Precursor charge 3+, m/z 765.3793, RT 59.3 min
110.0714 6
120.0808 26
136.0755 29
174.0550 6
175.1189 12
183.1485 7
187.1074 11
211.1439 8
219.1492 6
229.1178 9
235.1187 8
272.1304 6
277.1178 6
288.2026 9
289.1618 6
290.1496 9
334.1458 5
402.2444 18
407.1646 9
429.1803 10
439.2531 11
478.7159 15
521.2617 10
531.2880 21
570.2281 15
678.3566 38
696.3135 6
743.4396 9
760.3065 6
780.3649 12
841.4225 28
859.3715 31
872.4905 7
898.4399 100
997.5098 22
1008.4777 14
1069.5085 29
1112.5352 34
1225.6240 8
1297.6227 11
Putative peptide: VW[Trp->Kynurenin]PHGDYPLIDVGYFELNR 85%
Modifications: oxidation to kynurenine on W2
Elemental formula: C108H152N26O30
Mass error: -0.3 ppm
Measured neutral mass: 2293.116 Da
Order not shown by the fragments: V1-W2, P3-D6
Assignments:
110.07 imm H
120.08 imm F
136.08 imm Y
175.12 y(1)
183.15 internal-PL-28
211.14 internal-PL
229.12 internal-ID
235.12 internal-PH
277.12 internal-FE
289.16 y(2)
290.15 b(2)
402.24 y(3)
407.16 internal-PHGD
439.25 internal-PLID
478.72 b(8)^2
531.29 y(4)
570.23 internal-PHGDY
678.36 y(5)
696.31 b(6)
841.42 y(6)
859.37 b(7)
898.44 y(7)
997.51 y(8)
1069.51 b(9)
1112.54 y(9)
1225.62 y(10)
1297.62 b(11)

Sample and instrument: The proteins were cleaved with trypsin. The measurements used Q Exactive as the mass spectrometer and HCD for fragmentation.